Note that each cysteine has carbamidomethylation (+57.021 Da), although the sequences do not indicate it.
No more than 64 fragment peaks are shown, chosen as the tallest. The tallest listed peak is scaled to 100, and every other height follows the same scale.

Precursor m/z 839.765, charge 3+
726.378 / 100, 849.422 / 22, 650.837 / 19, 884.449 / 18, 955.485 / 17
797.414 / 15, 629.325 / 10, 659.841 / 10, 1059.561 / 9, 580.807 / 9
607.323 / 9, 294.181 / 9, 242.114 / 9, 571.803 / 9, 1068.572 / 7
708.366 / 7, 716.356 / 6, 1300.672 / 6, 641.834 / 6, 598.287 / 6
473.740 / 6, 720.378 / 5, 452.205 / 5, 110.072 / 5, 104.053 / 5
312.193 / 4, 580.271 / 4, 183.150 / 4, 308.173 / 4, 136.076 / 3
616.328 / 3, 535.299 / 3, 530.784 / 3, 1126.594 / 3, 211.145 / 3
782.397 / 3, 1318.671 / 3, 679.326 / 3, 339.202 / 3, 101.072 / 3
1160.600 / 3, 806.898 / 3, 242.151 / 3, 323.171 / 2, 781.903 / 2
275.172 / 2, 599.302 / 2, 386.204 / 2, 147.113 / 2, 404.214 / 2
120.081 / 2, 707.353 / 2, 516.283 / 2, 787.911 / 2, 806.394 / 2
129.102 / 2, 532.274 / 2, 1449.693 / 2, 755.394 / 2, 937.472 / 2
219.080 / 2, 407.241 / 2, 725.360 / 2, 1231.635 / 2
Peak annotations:
147.113 → y1 +K
275.172 → y2 +Q
404.214 → y3 +E
532.274 → y4 +Q
629.325 → y5 +P
726.378 → y6 +P
797.414 → y7 +A
884.449 → y8 +S
955.485 → y9 +A
1068.572 → y10 +L
308.173 → b3 +AVH
407.241 → b4 +V
535.299 → b5 +Q
720.378 → b7 +GQ
849.422 → b8 +E
473.740 → b9^2 +P
1059.561 → b10 +L
1160.600 → b11 +T
580.807 → b11^2
1231.635 → b12 +A
616.328 → b12^2
1318.671 → b13 +S
659.841 → b13^2
725.360 → b14^2 +M
781.903 → b15^2 +L
129.102 → y1-H2O
386.204 → y3-H2O
708.366 → y6-H2O
937.472 → y9-H2O
571.803 → b11-H2O^2
607.323 → b12-H2O^2
1300.672 → b13-H2O
650.837 → b13-H2O^2
716.356 → b14-H2O^2
183.150 → int(PL-CO)
211.145 → int(PL)
219.080 → int(SM)
294.181 → int(PLT-H2O)
312.193 → int(PLT)
323.171 → int(PPQ)
580.271 → int(PPQEQ)
101.072 → imm. Q
104.053 → imm. M
110.072 → imm. H
Candidate sequences: {"AVHVQGQEPLTASMLASAPPQEQK": 0.99}
PTMs: none; Monoisotopic mass: 2516.2693 Da; Explained intensity: 85%; Cleavages seen: 20 of 23; Neutral mass: 2516.273 Da

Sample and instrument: The sample material stems from Homo sapiens. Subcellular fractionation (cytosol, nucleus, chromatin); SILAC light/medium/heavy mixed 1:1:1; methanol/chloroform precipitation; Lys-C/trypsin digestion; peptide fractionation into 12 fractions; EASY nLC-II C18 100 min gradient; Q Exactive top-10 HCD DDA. Fragmentation: HCD.